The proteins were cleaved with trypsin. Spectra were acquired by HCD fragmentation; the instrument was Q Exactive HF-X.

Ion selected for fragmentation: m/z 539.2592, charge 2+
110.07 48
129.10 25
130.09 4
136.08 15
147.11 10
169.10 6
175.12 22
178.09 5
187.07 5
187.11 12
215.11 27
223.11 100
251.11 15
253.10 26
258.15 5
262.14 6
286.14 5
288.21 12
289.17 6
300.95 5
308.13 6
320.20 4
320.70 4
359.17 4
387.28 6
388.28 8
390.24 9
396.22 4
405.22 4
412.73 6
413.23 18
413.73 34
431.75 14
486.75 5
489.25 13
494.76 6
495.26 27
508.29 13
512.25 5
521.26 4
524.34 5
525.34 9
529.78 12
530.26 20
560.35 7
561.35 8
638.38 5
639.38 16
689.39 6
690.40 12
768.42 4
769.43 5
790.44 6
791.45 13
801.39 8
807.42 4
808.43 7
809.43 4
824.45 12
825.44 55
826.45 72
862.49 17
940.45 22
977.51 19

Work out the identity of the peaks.
175.12	y1 +R
288.21	y2 +I
508.29	y4 +GY
940.45	y8
253.10	b2 +HD
110.07	Imm-H
136.08	Imm-Y

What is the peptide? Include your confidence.
- HDTTDGYIR, confident
Apparently also in the isolation window: SYGENHVLR/2 at m/z 537.78, with b2 251.11, b3 308.13, y3 387.28, y4 524.34, y7 824.45